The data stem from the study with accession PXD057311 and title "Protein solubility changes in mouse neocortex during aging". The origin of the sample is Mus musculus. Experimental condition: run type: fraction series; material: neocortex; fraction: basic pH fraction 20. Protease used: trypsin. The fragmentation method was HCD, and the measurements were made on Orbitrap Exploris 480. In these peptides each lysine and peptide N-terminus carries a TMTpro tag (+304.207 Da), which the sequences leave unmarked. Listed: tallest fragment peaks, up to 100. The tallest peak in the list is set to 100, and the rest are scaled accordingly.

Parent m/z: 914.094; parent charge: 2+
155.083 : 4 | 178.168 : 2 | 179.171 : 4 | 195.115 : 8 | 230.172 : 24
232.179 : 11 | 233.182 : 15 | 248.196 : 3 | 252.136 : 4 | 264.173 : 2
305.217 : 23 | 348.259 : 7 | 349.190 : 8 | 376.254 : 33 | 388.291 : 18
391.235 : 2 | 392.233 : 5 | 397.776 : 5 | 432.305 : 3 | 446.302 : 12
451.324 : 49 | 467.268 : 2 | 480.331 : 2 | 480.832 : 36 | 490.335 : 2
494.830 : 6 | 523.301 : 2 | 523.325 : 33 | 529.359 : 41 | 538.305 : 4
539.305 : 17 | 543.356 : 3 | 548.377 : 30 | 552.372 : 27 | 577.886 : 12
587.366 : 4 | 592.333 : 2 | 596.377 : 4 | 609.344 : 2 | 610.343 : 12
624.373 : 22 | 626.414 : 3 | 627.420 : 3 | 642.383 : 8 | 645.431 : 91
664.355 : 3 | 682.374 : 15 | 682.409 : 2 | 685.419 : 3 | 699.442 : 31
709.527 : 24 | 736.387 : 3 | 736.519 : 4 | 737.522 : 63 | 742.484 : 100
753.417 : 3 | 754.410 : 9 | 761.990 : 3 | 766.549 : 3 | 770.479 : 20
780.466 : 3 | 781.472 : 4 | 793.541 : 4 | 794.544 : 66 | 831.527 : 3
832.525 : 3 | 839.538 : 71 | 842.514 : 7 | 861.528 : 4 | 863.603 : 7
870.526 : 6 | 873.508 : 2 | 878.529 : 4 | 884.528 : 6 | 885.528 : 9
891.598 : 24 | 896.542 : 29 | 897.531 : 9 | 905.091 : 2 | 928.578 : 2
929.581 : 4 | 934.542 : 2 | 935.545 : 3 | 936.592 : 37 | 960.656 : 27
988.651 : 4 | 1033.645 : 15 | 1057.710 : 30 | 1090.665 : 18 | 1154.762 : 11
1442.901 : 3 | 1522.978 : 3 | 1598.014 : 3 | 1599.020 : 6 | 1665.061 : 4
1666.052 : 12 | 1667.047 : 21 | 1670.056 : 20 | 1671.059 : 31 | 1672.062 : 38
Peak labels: internal-GP = 155.083, internal-PP = 195.115, internal-GPP = 252.136, cleaved tag = 305.217, internal-GPPP = 349.190, y(1) = 451.324, b(4)++ = 494.830, b(5)++ = 543.356, y(2) = 548.377, y(3)-H2O = 627.420, y(3) = 645.431, a(1) = 709.527, b(1) = 737.522, y(4) = 742.484, a(2) = 766.549, b(2) = 794.544, y(5) = 839.538, a(3) = 863.603, b(3) = 891.598, p-H2O++ = 905.091, y(6) = 936.592, a(4) = 960.656, b(4) = 988.651, y(7) = 1033.645, y(8) = 1090.665
Ranking:
1. KGPPPPPPK [very strong]
Formula: C68[13C]21H146N14[15N]6O19
Explained intensity: 47%
Bond coverage: 8 of 8